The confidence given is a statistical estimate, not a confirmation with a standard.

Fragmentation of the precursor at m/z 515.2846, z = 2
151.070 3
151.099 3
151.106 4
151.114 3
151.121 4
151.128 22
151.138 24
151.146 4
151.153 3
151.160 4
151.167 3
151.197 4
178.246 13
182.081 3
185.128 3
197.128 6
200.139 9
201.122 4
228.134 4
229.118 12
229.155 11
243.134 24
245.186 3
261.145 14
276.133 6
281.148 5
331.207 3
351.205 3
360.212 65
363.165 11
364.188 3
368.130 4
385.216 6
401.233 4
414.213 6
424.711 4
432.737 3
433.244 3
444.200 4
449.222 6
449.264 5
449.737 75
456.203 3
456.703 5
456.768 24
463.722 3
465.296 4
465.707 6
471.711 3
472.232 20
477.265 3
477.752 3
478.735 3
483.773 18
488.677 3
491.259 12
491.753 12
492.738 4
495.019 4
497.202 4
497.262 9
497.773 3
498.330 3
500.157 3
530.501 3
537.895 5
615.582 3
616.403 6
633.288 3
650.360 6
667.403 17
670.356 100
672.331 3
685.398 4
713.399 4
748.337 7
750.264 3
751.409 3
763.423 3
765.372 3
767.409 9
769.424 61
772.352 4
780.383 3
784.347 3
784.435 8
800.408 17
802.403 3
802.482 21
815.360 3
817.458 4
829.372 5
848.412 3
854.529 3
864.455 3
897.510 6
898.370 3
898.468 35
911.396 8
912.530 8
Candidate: FQSPPIVEL
Confidence in the match: 99%
Modified residues: none
Elemental formula: C49H76N10O14
Matched intensity: 36%
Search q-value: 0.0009
Order not shown by the fragments: F1-Q2, P4-I6
Fragment assignments: y2-H2O (243.134) | y2 (261.145) | b2 (276.133) | y3 (360.212) | b3 (363.165) | y6 (667.403) | b6 (670.356) | b7-H2O (751.409) | b7 (769.424) | b8 (898.468)
Probable co-eluting peptide: NLWSLVAKV, 2+, precursor 515.31. Ions: b2 (228.134) | b3 (414.213) | y6 (616.403) | b6 (713.399) | b7 (784.435) | y7 (802.482) | b8 (912.530)

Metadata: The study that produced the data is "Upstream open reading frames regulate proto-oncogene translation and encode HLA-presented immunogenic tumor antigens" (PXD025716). The biological source of the sample is Homo sapiens. HLA class I immunoaffinity purification with pan-HLA antibody W6/32 from CD34-enriched progenitor cells; peptides separated on 25 cm PepMap nano-LC column, 90 min gradient, Orbitrap Fusion Lumos, data-dependent top-speed CID, m/z 400–650. The peptides went into the measurement without being digested by a protease. Fragmentation by CID.